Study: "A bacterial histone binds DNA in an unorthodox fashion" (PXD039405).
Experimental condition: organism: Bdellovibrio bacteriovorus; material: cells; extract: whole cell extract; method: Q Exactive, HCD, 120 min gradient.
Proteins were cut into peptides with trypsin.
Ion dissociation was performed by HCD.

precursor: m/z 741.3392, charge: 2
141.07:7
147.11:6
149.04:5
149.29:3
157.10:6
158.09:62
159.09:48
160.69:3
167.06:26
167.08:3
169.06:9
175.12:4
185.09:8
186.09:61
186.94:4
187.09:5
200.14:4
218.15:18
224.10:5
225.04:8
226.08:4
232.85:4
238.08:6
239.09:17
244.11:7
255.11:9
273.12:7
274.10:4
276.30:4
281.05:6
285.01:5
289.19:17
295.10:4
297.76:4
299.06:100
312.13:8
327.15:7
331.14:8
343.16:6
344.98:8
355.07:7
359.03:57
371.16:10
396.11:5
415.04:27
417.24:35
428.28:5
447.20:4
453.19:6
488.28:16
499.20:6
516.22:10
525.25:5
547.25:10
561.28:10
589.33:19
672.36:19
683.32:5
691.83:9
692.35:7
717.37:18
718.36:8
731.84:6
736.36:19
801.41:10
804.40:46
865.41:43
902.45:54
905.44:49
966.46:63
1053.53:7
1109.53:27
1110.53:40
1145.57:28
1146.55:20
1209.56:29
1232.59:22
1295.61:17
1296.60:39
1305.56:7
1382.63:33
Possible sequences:
1. NASGWTEM(ox)TAGAAAK, 99%
PTMs: oxidation on M8 | Elemental formula: C61H96N18O23S | Calculated monoisotopic mass: 1480.6616 Da | Mass error: +1.5 ppm | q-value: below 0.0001 | From protein: NADH dehydrogenase subunit (B9G79_03950, A0A1Z3N5N0) | Location: 281-295 | Protein's organism: Bdellovibrio bacteriovorus | Stretches of unproven order: N1-A2, G4-W5, G11-A12
Peaks accounted for:
y(1) 147.11
a(2) 158.09
imm W 159.09
b(2)-NH3 169.06
b(2) 186.09
y(2)-H2O 200.14
y(2) 218.15
b(3)-H2O 255.11
b(3) 273.12
y(3) 289.19
b(4)-H2O 312.13
SGW internal 331.14
y(5) 417.24
y(6) 488.28
b(5)-NH3 499.20
b(5) 516.22
y(7) 589.33
y(8)-CH4SO 672.36
y(8)-H2O 718.36
y(8) 736.36
y(9)-CH4SO 801.41
y(9) 865.41
y(10)-CH4SO 902.45
y(10) 966.46
y(12) 1209.56
y(13)-CH4SO 1232.59
y(13) 1296.60